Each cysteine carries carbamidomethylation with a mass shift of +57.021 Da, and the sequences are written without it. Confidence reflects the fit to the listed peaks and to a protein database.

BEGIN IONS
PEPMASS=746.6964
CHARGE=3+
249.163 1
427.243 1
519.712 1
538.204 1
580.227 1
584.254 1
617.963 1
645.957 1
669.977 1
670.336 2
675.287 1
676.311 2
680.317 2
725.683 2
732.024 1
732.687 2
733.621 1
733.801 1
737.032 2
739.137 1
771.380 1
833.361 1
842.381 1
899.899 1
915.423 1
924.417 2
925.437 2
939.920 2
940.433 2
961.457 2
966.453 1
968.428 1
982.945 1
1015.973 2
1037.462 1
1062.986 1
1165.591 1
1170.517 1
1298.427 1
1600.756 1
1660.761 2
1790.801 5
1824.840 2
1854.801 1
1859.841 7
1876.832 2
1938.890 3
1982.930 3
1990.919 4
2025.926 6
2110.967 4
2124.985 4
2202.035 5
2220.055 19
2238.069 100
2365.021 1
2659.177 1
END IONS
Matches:
#1 LVSNHSLHETSSVFVDSLTK + a potassium ion in place of a proton (+37.956 Da) (site open) (tentative)
Peak annotations:
- 2238.07: p
- 1859.84: b17-H2O
- 2025.93: y18
- 1790.80: b16
- 1990.92: b18
- 2124.99: y19
- 1938.89: y17
- 1824.84: y16
- 1600.76: y14
- 1037.46: b9-H2O

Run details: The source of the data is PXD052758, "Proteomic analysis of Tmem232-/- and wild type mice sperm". The material is from Mus musculus. Sample details: material: sperm from caudal epididymis; time: 8 weeks old; multiplexed genotypes: Tmem232 knockout and wild type. Protease used: trypsin. The peptides were measured on timsTOF Pro. Peaks come from MaxQuant's processed lists, in which most multiply charged fragments are given as 1+.